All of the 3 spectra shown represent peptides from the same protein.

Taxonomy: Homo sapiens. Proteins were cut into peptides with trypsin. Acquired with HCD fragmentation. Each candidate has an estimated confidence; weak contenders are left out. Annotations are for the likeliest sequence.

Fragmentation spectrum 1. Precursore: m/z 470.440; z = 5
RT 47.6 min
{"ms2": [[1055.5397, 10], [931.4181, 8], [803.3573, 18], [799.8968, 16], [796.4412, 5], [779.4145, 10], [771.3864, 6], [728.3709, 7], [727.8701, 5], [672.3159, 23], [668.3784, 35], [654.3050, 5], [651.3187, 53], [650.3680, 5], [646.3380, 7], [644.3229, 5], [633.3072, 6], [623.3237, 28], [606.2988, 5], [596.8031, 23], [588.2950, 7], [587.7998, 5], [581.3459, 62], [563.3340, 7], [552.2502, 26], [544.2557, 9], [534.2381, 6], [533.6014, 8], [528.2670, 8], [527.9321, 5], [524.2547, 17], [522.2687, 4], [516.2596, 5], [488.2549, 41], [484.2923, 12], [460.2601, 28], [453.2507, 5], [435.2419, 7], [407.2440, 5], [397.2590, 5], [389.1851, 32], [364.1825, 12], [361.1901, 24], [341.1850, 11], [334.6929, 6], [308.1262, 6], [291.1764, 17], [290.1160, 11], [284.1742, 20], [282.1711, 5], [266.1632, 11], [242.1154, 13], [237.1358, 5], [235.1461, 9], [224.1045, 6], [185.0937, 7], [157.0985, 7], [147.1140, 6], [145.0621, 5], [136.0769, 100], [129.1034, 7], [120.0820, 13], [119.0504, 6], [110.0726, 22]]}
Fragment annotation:
imm(H) 110.0726
imm(F) 120.0820
y1-H2O 129.1034
imm(Y) 136.0769
internal-SG 145.0621
y1 147.1140
internal-VG 157.0985
internal-PS 185.0937
internal-PSG-H2O 224.1045
internal-VH 237.1358
internal-PSG 242.1154
y2-H2O 266.1632
y5-H2O^2+ 282.1711
y2 284.1742
internal-GSY-H2O 290.1160
y5^2+ 291.1764
internal-GSY 308.1262
y6^2+ 334.6929
b4 341.1850
internal-PSGF 389.1851
y3 397.2590
internal-PSLH 435.2419
a5 460.2601
y4 484.2923
b5 488.2549
y15^3+ 533.6014
internal-PSGFY 552.2502
y5-H2O 563.3340
y5 581.3459
y11-H2O^2+ 587.7998
y11-NH3^2+ 588.2950
y11^2+ 596.8031
a6 623.3237
b6-H2O 633.3072
y12^2+ 646.3380
y6-H2O 650.3680
b6 651.3187
y6 668.3784
y13^2+ 727.8701
y13^2+ 13C 728.3709
y14^2+ 771.3864
y7-NH3 779.4145
y7 796.4412
y15^2+ 799.8968
y10 1055.5397
Leading candidate: VPSGFYVGSYVHGAMQSPSLHK (99%)

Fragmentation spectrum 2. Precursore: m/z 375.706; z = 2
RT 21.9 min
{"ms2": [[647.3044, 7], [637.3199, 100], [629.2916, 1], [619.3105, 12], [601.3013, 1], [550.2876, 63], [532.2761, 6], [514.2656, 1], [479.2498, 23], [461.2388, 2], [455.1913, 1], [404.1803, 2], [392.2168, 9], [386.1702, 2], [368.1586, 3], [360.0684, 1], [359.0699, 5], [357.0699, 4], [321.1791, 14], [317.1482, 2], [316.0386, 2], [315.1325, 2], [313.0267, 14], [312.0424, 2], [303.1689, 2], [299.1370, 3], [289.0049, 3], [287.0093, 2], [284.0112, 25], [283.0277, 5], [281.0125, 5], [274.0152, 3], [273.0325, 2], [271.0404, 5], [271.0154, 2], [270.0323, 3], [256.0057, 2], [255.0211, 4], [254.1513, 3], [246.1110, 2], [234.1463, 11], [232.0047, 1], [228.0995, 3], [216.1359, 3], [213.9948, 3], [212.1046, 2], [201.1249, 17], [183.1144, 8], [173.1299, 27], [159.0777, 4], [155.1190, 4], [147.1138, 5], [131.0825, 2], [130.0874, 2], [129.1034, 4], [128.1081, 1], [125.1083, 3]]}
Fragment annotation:
y1-H2O 129.1034
y1-NH3 130.0874
internal-SA-CO 131.0825
y1 147.1138
internal-SA 159.0777
a2 173.1299
b2-H2O 183.1144
b2 201.1249
y2-H2O 216.1359
internal-SAS-H2O 228.0995
y2 234.1463
internal-SAS 246.1110
b3-H2O 254.1513
y3-H2O 303.1689
internal-SASA 317.1482
y3 321.1791
y4 392.2168
y5-H2O 461.2388
y5 479.2498
y6-H2O 532.2761
y6 550.2876
y7-H2O 619.3105
y7 637.3199
Leading candidate: LSASASSK (99%)

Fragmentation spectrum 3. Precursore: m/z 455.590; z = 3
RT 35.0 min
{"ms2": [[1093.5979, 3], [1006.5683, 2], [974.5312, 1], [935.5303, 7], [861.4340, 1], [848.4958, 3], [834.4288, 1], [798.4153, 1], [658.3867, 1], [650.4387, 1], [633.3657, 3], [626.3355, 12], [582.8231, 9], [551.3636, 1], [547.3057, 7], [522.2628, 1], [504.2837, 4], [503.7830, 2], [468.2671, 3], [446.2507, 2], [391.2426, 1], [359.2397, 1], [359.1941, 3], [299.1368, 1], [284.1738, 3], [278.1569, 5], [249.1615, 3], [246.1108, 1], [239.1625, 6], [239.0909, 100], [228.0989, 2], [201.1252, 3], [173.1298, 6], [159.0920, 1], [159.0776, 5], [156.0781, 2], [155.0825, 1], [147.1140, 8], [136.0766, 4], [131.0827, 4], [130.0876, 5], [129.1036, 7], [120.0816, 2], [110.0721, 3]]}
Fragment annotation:
y1-H2O 129.1036
y1-NH3 130.0876
y1 147.1140
a2 173.1298
b2 201.1252
internal-SAS-H2O 228.0989
internal-SAS 246.1108
y2 278.1569
b4 359.1941
y3 391.2426
y8^2+ 468.2671
y9^2+ 503.7830
y10^2+ 547.3057
y11^2+ 582.8231
y12^2+ 626.3355
y5 633.3657
y7 848.4958
b9 861.4340
y8 935.5303
b10 974.5312
y9 1006.5683
y10 1093.5979
Leading candidate: LSASASSKELLMK (99%)

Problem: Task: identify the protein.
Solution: Elongation factor Ts, mitochondrial (TSFM, P43897).

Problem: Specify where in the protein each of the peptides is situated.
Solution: LSASASSK (40-47), LSASASSKELLMK (40-52), VPSGFYVGSYVHGAMQSPSLHK (207-228).

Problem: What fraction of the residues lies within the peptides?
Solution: 35 of 325 residues covered (11%).